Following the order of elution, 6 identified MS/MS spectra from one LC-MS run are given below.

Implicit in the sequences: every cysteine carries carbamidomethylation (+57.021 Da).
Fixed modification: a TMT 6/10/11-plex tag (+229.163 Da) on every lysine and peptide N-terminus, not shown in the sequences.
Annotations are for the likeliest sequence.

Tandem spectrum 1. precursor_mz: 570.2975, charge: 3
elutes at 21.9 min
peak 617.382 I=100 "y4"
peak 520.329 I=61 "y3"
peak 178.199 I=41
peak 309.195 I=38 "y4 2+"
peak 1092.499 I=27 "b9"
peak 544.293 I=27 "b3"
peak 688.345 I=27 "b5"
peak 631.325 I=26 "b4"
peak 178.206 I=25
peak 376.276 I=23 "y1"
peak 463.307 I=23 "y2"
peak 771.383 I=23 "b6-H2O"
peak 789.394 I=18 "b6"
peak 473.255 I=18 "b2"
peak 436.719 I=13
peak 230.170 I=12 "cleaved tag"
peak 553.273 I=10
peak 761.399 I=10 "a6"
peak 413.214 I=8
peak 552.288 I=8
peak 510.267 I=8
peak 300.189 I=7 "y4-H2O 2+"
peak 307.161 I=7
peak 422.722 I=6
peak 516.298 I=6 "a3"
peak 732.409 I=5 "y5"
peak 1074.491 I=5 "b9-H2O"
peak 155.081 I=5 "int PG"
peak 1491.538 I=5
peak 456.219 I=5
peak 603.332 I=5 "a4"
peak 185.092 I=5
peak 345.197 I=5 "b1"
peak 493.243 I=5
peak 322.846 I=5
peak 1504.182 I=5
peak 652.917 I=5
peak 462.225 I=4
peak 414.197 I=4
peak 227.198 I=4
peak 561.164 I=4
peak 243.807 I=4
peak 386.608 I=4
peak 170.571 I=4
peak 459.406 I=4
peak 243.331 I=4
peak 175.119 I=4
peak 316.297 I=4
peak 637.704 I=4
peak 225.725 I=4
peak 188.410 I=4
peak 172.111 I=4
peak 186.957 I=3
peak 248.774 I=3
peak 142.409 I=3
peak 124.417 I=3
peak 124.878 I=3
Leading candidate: DQASGTTSDPGSK
Confidence: 0.99
Modified residues: only the fixed ones
Monoisotopic mass: 1707.8681 Da
Order taken from the database: T7-S8

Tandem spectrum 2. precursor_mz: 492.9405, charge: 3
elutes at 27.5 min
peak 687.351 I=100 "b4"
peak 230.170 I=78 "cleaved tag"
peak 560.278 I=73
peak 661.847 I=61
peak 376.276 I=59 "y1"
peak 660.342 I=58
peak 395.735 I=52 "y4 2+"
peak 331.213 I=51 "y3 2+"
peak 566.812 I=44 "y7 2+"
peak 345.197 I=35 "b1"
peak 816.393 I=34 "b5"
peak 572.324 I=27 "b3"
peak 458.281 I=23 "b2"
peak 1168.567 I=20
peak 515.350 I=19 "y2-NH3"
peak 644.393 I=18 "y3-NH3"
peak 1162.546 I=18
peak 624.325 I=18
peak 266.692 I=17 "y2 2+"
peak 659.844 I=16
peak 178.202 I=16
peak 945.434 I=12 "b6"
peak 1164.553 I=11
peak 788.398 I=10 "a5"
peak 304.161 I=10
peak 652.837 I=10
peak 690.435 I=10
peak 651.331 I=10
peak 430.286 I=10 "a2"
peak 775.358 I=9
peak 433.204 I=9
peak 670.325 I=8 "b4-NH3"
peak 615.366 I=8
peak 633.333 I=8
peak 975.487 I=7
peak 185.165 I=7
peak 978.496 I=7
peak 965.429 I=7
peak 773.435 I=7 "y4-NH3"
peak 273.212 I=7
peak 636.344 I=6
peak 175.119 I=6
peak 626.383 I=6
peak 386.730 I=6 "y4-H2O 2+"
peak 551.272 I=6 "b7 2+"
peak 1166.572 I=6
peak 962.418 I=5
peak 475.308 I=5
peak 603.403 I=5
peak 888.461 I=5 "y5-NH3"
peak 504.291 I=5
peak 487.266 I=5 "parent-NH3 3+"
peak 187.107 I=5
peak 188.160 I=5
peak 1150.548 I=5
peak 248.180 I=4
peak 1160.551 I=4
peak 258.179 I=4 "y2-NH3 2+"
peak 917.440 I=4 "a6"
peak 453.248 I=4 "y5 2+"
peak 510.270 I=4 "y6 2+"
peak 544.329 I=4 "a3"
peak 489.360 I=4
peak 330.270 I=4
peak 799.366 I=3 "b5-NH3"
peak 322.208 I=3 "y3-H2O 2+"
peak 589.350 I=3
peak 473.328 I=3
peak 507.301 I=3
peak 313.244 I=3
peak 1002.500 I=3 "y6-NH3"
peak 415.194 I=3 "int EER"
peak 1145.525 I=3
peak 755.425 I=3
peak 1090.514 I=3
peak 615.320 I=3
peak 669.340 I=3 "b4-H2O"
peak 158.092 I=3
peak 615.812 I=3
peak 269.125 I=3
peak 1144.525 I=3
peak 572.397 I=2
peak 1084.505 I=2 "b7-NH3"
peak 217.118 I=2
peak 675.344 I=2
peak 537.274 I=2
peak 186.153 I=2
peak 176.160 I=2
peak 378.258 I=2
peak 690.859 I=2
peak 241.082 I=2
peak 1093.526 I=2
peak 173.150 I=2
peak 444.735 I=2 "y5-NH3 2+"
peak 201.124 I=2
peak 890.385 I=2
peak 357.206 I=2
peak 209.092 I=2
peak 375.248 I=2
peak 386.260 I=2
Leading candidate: DLNDEERK
Confidence: 0.99
Modified residues: only the fixed ones
Monoisotopic mass: 1475.7986 Da
Order taken from the database: none

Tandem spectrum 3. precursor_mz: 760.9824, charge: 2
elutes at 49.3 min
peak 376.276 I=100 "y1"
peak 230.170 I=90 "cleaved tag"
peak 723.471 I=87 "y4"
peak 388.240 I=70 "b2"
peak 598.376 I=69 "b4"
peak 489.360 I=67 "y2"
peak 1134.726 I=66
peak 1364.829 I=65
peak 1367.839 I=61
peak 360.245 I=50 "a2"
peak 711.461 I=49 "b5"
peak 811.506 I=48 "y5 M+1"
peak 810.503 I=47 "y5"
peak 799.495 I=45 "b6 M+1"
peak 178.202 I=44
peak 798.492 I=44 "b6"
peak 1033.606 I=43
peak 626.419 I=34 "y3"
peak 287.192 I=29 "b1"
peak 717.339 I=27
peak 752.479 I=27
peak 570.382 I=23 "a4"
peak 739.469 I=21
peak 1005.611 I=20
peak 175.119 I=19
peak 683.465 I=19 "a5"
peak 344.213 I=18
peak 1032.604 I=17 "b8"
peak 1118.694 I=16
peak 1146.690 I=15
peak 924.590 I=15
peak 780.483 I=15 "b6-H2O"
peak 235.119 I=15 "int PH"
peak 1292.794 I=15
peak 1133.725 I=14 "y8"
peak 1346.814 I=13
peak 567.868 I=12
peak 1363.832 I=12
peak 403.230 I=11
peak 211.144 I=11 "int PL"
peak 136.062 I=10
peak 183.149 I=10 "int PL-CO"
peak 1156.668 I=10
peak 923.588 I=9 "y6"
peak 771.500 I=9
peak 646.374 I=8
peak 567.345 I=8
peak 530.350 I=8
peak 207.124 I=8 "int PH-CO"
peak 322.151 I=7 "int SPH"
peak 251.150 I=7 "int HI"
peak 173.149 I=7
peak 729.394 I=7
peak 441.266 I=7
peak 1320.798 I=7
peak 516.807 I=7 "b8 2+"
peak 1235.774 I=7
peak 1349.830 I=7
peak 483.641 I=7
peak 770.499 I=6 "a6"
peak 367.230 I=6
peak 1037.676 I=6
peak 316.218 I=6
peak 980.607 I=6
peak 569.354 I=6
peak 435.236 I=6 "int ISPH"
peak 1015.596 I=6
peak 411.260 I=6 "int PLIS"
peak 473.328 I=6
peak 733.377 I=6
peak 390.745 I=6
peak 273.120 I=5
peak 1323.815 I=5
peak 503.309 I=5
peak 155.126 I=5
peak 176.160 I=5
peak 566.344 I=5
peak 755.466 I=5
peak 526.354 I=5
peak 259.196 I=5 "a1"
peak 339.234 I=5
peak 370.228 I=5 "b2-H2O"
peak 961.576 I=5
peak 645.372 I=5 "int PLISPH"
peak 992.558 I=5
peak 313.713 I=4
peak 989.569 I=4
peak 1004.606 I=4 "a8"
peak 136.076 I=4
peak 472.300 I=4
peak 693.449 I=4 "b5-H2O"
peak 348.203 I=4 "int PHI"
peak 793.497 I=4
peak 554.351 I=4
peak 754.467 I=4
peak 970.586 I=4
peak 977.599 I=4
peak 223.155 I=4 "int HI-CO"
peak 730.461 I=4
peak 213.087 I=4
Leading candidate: GTPLISPHIK
Confidence: 0.99
Modified residues: only the fixed ones
Monoisotopic mass: 1519.9492 Da
Order taken from the database: P3-L4

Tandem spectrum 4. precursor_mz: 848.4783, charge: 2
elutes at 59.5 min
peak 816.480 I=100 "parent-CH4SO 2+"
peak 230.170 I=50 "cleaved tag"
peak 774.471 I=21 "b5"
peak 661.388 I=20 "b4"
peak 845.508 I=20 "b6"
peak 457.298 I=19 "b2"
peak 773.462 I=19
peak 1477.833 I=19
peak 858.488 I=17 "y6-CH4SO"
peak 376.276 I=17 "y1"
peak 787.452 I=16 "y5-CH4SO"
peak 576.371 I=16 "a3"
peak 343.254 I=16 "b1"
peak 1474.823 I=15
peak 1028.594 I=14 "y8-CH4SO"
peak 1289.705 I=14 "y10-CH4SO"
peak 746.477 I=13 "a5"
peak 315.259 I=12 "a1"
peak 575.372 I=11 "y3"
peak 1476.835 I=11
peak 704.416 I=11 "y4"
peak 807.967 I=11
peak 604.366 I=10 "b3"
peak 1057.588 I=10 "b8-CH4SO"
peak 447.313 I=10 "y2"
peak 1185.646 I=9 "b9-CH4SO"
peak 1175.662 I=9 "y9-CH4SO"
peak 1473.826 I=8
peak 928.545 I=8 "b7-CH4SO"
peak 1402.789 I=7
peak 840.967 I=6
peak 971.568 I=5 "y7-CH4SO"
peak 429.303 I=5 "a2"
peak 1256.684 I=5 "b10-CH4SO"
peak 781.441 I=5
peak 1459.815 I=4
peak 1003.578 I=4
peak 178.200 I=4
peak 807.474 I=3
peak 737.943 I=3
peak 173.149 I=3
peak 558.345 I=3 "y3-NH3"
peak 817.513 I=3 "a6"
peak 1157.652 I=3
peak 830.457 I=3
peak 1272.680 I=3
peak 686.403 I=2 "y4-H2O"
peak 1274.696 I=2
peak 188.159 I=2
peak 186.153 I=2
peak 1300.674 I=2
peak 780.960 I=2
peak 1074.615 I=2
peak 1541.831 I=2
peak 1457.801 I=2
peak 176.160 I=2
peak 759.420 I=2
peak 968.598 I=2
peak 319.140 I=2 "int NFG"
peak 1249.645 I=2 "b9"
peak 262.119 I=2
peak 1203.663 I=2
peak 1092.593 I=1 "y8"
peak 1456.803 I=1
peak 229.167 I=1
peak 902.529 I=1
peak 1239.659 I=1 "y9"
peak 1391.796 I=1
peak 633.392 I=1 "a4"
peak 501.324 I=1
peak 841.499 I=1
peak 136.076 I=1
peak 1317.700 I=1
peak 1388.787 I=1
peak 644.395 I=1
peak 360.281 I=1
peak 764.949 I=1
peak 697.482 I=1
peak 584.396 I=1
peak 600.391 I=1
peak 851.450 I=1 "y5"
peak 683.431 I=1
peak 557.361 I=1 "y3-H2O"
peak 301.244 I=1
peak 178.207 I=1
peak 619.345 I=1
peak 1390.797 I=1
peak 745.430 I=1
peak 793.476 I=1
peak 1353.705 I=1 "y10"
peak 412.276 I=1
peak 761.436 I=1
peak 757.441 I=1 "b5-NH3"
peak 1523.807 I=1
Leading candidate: LNFGLAM[+15.9949]EQAK
Confidence: 0.99
Modified residues: oxidation on M7
Monoisotopic mass: 1694.9431 Da
Order taken from the database: none

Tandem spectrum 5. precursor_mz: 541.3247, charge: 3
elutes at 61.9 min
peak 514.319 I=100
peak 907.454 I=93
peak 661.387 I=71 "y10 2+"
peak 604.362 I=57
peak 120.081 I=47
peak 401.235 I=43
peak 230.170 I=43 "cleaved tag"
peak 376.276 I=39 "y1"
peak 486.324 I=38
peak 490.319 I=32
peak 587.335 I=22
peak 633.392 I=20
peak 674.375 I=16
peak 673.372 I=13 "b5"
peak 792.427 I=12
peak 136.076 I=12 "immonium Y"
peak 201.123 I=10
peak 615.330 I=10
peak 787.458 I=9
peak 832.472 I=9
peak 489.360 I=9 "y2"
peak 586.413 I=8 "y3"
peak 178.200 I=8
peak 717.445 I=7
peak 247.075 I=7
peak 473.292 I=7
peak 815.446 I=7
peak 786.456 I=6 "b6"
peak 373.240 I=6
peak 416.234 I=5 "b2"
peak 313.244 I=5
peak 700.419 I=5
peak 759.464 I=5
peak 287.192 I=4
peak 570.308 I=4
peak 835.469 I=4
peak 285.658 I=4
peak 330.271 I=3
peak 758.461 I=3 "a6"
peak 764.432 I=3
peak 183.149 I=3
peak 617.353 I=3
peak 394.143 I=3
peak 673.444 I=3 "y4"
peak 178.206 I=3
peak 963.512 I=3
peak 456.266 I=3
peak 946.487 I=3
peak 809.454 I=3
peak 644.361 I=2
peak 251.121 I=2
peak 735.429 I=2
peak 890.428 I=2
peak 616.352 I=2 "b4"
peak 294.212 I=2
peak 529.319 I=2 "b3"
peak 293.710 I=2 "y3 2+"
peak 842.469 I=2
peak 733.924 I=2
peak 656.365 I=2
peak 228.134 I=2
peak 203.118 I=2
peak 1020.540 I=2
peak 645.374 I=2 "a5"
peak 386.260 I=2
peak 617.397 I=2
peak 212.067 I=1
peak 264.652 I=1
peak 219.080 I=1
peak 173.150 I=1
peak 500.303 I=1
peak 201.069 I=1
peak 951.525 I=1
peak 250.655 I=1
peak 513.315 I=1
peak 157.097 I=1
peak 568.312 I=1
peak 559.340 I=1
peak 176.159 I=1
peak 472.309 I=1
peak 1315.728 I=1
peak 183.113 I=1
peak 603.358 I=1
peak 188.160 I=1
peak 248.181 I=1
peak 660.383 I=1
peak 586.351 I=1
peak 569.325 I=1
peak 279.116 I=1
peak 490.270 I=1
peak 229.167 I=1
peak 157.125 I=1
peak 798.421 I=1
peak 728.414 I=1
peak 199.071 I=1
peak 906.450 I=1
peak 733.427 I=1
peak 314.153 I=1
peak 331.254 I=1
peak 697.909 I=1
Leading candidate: ADLSGLYSPIK
Confidence: 0.99
Modified residues: only the fixed ones
Monoisotopic mass: 1620.9493 Da
Order taken from the database: none
Likely co-fragmented peptide: GNLFMDINNK/3 at m/z 541.97, with 401.235 b2 | 490.319 y2 | 514.319 b3 | 604.362 y3 | 717.445 y4 | 792.427 b5 | 832.472 y5 | 907.454 b6 | 963.512 y6 | 1020.540 b7

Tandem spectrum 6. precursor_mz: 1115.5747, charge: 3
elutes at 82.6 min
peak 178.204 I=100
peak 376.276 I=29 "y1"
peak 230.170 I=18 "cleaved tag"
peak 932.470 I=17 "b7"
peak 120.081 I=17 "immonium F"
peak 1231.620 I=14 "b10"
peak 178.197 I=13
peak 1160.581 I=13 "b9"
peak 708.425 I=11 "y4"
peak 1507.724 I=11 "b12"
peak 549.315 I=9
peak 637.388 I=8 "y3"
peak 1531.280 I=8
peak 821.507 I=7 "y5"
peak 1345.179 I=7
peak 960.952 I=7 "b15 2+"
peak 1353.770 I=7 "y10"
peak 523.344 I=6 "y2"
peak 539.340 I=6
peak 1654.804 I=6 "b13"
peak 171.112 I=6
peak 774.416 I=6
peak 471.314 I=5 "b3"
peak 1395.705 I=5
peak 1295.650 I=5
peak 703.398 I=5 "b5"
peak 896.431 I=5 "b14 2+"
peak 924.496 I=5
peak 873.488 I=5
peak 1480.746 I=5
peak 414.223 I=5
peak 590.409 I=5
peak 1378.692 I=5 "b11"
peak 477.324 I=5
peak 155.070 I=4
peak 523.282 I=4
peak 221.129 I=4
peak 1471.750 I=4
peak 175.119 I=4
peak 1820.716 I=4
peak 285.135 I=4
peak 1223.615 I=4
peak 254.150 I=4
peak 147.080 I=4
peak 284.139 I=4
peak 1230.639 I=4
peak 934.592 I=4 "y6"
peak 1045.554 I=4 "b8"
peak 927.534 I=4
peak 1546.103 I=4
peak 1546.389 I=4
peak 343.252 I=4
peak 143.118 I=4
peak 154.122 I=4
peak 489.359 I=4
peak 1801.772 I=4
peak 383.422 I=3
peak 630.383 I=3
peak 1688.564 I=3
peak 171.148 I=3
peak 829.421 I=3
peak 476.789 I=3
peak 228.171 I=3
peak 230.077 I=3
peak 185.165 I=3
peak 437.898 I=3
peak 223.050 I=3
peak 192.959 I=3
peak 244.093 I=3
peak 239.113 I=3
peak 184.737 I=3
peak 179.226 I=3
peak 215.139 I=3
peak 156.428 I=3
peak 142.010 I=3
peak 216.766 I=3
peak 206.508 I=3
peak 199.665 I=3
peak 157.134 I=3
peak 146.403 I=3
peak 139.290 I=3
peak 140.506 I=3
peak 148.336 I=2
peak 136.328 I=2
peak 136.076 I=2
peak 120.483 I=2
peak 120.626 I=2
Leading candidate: AGLTMNDIDAFEFHEAFSGQILANFK
Confidence: 0.99
Modified residues: only the fixed ones
Monoisotopic mass: 3343.6953 Da
Order taken from the database: A1-L3, T4-M5, N6-D7, F17-Q20

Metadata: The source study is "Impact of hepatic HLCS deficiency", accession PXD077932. Sample species: Mus musculus. Sample details: run type: fraction series; material: liver; genotype: Hlcs floxed; time: 24 h fasted; tmt mix: eGFP-injected control and iCre-injected Hlcs liver knockout; fraction: 11. Enzymatic digestion was performed using trypsin. Fragment spectra were generated by HCD and measured on Orbitrap Fusion Lumos.